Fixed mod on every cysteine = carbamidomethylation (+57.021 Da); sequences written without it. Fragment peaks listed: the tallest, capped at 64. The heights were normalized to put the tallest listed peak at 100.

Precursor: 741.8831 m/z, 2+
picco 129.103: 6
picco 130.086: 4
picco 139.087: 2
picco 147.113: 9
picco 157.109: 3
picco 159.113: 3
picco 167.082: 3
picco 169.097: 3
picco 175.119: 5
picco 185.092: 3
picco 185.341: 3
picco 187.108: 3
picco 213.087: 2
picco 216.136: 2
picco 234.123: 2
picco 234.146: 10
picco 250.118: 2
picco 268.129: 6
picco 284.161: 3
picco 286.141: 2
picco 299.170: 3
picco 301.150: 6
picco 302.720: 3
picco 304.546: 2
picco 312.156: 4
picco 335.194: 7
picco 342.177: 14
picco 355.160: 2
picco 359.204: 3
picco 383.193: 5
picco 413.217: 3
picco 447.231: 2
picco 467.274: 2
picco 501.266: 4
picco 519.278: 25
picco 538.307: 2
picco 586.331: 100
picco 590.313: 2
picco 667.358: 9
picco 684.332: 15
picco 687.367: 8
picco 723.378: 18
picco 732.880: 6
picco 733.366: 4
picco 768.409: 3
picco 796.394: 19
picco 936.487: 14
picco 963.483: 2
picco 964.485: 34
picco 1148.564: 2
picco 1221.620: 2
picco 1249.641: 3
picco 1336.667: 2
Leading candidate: RAPAAAEEPAPSTSK - 99%
Molecular formula: C62H103N19O23; Calculated mass: 1481.7474 Da; Matched intensity: 46%; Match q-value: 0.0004; Protein match: Pyr_redox_2 domain-containing protein (wah-1, Q9U229); Species: Caenorhabditis elegans; Neutral mass: 1481.752 Da; Order not shown by the fragments: R1-A5, P11-S12
What each peak is:
- 147.11: y1
- 234.15: y2
- 335.19: y3
- 519.28: y5
- 590.31: y6
- 687.37: y7
- 467.27: b5
- 538.31: b6
- 667.36: b7
- 796.39: b8
- 447.23: b9^2+
- 964.49: b10
- 1148.56: b12
- 1249.64: b13
- 1336.67: b14
- 129.10: y1-18
- 130.09: y1-17
- 216.14: y2-18
- 501.27: y5-18
- 936.49: a10
- 1221.62: a13
- 732.88: parent-18^2+
- 733.37: parent-17^2+
- 268.13: int. PST-18
- 286.14: int. PST

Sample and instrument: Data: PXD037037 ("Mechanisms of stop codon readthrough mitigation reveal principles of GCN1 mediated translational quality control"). Species in the dataset: Caenorhabditis elegans and Homo sapiens. Protein digestion was performed with trypsin. Instrument: Q Exactive HF, HCD.